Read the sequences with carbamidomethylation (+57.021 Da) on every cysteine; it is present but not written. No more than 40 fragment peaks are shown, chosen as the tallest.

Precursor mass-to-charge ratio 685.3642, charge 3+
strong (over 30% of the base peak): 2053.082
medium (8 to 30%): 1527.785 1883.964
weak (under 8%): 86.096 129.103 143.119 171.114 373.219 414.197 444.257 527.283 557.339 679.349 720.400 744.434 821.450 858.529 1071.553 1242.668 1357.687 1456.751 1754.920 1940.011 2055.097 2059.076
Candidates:
  AVENLAVDGGGHLTYLAPTR, 0.99
Modified residues: none
Chemical formula: C90H144N26O29
Mass error: +5.6 ppm
Matched intensity: 32%
Cleavages seen: 12 of 19
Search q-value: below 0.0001
Organism: Pseudomonas fluorescens
Assigned peaks: 1527.79 y15; 1883.96 y18; 679.35 y13 2+; 821.45 y7; 86.10 imm. L/I; 1456.75 y14; 1242.67 y12; 527.28 b5; 171.11 b2; 444.26 y4; 1754.92 y17; 414.20 b4; 720.40 y6; 557.34 y5; 1357.69 y13; 143.12 a2; 373.22 y3

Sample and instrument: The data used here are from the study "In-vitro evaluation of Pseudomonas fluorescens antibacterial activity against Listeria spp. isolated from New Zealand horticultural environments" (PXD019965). The biological source of the sample is Pseudomonas fluorescens. The sample: material: cells; medium: BHI broth; time: 24 h growth; extract: whole-cell lysate, tryptic digest. The digest was prepared with trypsin. The mass spectrometer was TripleTOF 6600.